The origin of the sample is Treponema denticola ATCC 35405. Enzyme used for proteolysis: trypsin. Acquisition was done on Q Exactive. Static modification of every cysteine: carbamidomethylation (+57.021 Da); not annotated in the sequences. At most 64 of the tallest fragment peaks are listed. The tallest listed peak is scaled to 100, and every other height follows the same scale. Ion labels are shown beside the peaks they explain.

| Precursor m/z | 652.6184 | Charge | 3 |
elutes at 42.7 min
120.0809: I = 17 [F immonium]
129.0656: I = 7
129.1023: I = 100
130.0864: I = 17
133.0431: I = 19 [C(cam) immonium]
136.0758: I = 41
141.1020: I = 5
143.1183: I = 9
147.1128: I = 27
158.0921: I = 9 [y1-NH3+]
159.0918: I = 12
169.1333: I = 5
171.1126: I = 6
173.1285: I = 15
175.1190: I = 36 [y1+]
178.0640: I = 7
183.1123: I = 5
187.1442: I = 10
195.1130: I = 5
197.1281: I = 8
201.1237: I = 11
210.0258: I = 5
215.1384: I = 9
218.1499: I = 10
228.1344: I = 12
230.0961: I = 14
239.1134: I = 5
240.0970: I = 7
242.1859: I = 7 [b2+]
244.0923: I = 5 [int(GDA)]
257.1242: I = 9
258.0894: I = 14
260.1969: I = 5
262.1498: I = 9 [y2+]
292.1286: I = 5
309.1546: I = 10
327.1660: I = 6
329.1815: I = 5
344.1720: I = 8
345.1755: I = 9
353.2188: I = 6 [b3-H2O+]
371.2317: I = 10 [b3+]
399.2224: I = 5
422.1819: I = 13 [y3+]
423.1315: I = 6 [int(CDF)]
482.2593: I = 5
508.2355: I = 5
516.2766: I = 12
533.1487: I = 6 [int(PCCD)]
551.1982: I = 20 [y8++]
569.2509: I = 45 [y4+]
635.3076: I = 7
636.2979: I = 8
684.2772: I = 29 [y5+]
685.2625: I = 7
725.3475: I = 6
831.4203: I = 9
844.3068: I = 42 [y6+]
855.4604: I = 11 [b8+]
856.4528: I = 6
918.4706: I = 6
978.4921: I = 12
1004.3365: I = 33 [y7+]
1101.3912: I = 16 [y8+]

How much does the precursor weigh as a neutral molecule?
Neutral mass: 1954.833 Da; formula: (m/z − 1.00728) × 3.

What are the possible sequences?
1. LKEIQGDAPCCDFCSR, probability 0.99

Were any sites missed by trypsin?
After K2; 1 in total.

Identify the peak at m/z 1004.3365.
m/z 1004.3365 corresponds to y7+, i.e. the last 7 residues (CCDFCSR), charge 1+.

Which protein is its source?
DNA helicase RecQ (recQ, Q73QW7), residues 401 to 416.

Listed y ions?
y1, y2, y3, y4, y5, y6, y7 and y8.